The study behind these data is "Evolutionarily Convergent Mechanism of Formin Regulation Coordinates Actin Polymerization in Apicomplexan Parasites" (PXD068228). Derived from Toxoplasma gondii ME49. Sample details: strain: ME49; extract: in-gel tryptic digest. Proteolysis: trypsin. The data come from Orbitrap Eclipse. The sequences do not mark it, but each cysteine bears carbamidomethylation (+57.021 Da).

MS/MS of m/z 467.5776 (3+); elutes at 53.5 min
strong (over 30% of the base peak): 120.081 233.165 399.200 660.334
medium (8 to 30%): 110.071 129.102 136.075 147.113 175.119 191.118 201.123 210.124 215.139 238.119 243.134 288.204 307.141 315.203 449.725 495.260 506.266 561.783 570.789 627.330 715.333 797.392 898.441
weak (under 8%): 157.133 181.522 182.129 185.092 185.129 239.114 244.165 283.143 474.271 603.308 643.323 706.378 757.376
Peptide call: FLELTHGEGELR
Match probability: 0.99
Modified residues: none | Elemental formula: C62H97N17O20 | Monoisotopic mass: 1399.7096 Da | Bond coverage: 10 of 11 | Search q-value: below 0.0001 | Organism: Toxoplasma gondii | Neutral mass: 1399.711 Da
Annotated peaks: 175.119: y1, 288.204: y2, 474.271: y4, 603.308: y5, 660.334: y6, 797.392: y7, 399.200: y7++, 898.441: y8, 449.725: y8++, 506.266: y9++, 570.789: y10++, 627.330: y11++, 561.783: y10-H2O++, 233.165: a2, 215.139: int LT, 239.114: int TH, 243.134: int LE, 110.071: imm(H), 120.081: imm(F)